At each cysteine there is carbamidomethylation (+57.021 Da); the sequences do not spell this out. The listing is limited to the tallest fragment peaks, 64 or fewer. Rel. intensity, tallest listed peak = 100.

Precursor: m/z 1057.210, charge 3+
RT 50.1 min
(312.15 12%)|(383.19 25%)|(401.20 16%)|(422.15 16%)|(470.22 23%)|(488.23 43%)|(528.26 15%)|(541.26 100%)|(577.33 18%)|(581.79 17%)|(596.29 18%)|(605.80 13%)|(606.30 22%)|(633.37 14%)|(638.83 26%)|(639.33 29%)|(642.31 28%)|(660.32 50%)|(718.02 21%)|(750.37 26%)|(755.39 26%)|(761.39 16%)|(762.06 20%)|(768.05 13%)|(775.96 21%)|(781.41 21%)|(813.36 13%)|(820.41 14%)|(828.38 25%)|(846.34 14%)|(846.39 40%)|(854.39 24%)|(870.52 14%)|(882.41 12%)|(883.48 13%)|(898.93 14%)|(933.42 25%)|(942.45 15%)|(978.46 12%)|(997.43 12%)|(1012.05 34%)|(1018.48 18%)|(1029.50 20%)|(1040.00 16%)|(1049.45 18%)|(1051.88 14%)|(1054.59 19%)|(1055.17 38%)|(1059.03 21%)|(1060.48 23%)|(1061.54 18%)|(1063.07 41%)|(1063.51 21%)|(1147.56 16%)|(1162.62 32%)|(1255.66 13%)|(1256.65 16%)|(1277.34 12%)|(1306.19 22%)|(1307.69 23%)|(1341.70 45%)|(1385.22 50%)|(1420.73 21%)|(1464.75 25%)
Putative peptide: (ac)-VTSASATGESLTSEQQNGLLVTTASPHSLLK, low, 40%
Observed mass: 3168.608 Da
Annotated peaks: 383.19 b4-H2O | 401.20 b4 | 470.22 b5-H2O | 488.23 b5 | 541.26 b6-H2O | 577.33 y11 2+ | 642.31 b7-H2O | 660.32 b7 | 828.38 b9-H2O | 846.39 b9 | 933.42 b10 | 1012.05 y19 2+ | 1054.59 y10 | 1147.56 b12 | 1162.62 y22 2+ | 1255.66 y24 2+ | 1306.19 y25 2+ | 1341.70 y26 2+ | 1385.22 y27 2+ | 1420.73 y28 2+

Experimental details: The sample was sourced from Arabidopsis thaliana. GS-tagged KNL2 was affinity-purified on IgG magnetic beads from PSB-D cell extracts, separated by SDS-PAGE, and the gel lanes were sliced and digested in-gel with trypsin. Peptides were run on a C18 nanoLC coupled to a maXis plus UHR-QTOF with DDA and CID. Digestion was done with trypsin. The spectra were recorded on maXis.